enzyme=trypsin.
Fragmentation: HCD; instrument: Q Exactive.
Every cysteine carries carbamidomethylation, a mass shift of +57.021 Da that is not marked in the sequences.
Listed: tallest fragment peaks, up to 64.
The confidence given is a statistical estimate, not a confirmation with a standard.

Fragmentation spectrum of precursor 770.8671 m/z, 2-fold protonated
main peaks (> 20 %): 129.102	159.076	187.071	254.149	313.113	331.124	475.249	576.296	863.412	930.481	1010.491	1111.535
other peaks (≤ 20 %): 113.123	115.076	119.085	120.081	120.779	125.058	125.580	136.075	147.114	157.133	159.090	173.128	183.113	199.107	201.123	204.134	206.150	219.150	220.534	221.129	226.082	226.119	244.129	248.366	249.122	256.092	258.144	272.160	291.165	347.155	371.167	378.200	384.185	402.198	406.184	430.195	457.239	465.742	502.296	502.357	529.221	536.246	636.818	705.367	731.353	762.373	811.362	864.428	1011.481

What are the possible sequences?
DASGVTFTWTPSSGK (confident, 99%)

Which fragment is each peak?
475.25 -> y5 | 1111.54 -> y10 | 313.11 -> b4-H2O | 187.07 -> b2 | 331.12 -> b4 | 129.10 -> y1-H2O | 576.30 -> y6 | 159.08 -> a2 | 863.41 -> y8 | 1010.49 -> y9 | 183.11 -> int. VT-H2O | 120.08 -> immonium F | 291.17 -> y3 | 457.24 -> y5-H2O | 762.37 -> y7 | 173.13 -> int. VT-CO | 402.20 -> a5 | 159.09 -> immonium W | 430.20 -> b5 | 221.13 -> int. TF-CO | 201.12 -> int. VT | 226.12 -> int. SGV-H2O | 147.11 -> y1 | 378.20 -> y4 | 256.09 -> b3-H2O | 204.13 -> y2 | 258.14 -> int. GVT | 199.11 -> int. TP | 244.13 -> int. SGV | 536.25 -> int. TFTW | 249.12 -> int. TF

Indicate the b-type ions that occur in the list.
b2, b4 and b5.